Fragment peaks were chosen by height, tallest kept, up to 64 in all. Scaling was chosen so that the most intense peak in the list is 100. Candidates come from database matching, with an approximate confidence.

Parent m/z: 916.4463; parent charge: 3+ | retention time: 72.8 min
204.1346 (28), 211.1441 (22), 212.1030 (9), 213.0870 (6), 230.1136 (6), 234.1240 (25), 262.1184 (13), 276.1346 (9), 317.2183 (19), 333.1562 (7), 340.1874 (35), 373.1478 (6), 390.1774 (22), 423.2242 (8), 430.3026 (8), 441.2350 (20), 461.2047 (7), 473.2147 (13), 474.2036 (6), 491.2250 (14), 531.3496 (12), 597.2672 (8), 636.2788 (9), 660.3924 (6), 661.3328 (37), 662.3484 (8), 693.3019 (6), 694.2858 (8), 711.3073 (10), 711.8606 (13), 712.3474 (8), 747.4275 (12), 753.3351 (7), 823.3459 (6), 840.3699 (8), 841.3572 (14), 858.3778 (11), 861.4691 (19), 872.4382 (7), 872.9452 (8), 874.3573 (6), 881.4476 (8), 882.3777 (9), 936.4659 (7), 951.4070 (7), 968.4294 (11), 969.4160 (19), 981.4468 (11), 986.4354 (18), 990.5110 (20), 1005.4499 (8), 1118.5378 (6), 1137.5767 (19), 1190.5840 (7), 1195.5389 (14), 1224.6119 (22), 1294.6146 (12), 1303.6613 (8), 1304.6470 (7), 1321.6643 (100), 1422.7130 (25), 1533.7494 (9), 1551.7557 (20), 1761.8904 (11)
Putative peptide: NFQTYGFQPIETPSFENSETLLGK
Confidence: 99%
PTMs: none
Elemental formula: C125H183N29O41
Calculated mass: 2746.3126 Da
Precursor mass error: +1.6 ppm
Backbone bonds with an ion: 19 of 23
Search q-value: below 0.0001
Order taken from the database: N1-F2, Y5-G6, P9-I10, G23-K24
Interpreted peaks:
204.1346  y2
211.1441  internal-PI
212.1030  internal-QT-H2O
230.1136  internal-QT
234.1240  a2
262.1184  b2
276.1346  internal-FQ
317.2183  y3
333.1562  internal-GFQ
340.1874  internal-PIE
373.1478  b3-NH3
390.1774  b3
430.3026  y4
441.2350  internal-PIET
461.2047  internal-PSFE
473.2147  b4-H2O
474.2036  b4-NH3
491.2250  b4
531.3496  y5
636.2788  b5-H2O
660.3924  y6
661.3328  y12++
693.3019  b6-H2O
694.2858  b6-NH3
711.3073  b6
711.8606  y13++
747.4275  y7
840.3699  b7-H2O
841.3572  b7-NH3
858.3778  b7
861.4691  y8
872.4382  y16-H2O++
872.9452  y16-H2O++ M+1
881.4476  y16++
936.4659  y17-H2O++
968.4294  b8-H2O
969.4160  b8-NH3
986.4354  b8
990.5110  y9
1137.5767  y10
1224.6119  y11
1303.6613  y12-H2O
1304.6470  y12-NH3
1321.6643  y12
1422.7130  y13
1533.7494  y14-H2O
1551.7557  y14
1761.8904  y16

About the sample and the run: Sample from Maribacter sp. MAR_2009_72. Recorded for this sample: strain: MAR_2009_72 (DSM 29384); material: cells; medium: HaHa_100V with 0.3 g/L casamino acids; treatment: galactose; dose: 2 g/L; time: harvest at OD600 0.25. The digestion used trypsin. Acquisition details: instrument Q Exactive HF, fragmentation HCD.